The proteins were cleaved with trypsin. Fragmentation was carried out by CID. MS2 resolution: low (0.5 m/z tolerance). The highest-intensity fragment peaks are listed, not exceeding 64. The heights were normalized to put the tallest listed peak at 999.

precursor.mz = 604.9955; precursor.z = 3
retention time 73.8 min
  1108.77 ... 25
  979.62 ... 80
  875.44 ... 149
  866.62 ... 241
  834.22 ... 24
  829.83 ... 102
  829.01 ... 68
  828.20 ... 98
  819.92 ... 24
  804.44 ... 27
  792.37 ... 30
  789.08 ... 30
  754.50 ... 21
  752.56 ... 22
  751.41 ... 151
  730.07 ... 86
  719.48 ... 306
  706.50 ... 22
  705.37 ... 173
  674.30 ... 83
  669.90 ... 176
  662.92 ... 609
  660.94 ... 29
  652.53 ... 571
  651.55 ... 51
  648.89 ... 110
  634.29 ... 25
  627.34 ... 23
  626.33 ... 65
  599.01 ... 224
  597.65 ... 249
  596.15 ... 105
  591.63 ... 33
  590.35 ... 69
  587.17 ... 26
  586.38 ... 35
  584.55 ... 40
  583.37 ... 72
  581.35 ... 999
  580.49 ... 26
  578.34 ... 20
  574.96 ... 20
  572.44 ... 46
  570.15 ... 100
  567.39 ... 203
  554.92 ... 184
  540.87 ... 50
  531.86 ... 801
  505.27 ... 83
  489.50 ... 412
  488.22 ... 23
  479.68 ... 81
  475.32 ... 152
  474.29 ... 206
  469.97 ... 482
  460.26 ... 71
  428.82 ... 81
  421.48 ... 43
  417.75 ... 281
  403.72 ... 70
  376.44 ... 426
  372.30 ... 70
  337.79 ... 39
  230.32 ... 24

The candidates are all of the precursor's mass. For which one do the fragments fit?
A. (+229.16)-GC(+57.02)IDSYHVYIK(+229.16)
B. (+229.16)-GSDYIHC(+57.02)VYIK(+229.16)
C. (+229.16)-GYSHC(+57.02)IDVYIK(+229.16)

C; (+229.16)-GYSHC(+57.02)IDVYIK(+229.16).

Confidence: near certain
Annotation: 581.35 -> b8(2+); 531.86 -> b7(2+); 662.92 -> b9(2+); 652.53 -> y3; 376.44 -> y1; 489.50 -> y2; 719.48 -> b10(2+); 417.75 -> b5(2+); 866.62 -> y5; 474.29 -> b6(2+); 674.30 -> b4; 979.62 -> y6; 572.44 -> b8-H2O(2+); 337.79 -> b4(2+)